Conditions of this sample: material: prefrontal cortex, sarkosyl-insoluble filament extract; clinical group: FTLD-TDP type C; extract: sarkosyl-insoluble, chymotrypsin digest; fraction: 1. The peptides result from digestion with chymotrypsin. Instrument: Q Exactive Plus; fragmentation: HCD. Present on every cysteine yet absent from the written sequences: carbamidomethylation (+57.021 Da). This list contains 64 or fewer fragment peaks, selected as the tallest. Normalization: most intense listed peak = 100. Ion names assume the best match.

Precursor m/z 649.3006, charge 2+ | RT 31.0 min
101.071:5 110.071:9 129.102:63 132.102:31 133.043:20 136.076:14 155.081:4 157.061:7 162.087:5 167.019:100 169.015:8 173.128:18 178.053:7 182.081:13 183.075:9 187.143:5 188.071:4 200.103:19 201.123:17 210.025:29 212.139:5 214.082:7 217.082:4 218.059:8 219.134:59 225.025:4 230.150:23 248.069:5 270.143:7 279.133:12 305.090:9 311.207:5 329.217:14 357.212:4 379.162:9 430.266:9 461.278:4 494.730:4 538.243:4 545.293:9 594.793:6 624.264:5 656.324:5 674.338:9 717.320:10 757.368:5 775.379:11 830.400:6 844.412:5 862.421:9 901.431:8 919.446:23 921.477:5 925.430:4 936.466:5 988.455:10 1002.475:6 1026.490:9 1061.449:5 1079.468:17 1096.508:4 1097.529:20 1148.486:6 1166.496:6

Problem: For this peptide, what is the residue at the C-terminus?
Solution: Residue: leucine or isoleucine (L/I).

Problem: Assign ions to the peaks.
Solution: {"132.102": "y(1)", "133.043": "Imm-C(cam)", "201.123": "y(2)-H2O", "212.139": "b(2)-H2O", "219.134": "y(2)", "230.150": "b(2)", "305.090": "SGC internal", "311.207": "b(3)-H2O", "329.217": "b(3)", "379.162": "y(3)", "430.266": "b(4)", "545.293": "b(5)", "624.264": "y(6)", "656.324": "b(6)-H2O", "674.338": "b(6)", "757.368": "b(7)-H2O", "775.379": "b(7)", "844.412": "b(8)-H2O", "862.421": "b(8)", "901.431": "b(9)-H2O", "1061.449": "b(10)-H2O", "1079.468": "b(10)", "1148.486": "b(11)-H2O", "1166.496": "b(11)"}

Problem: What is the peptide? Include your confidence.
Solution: TKVTDETSGCSL
Est. probability: 99%

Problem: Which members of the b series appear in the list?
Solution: b2, b3, b4, b5, b6, b7, b8, b10 and b11.

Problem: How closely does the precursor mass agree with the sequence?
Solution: The calculated m/z equals 649.3006; accordingly, the error equals -0.1 ppm.

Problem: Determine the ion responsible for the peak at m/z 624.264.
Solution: m/z 624.264 = y(6); the last 6 residues (TSGCSL), charge 1+.

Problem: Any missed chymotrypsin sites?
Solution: Missed cleavages: none.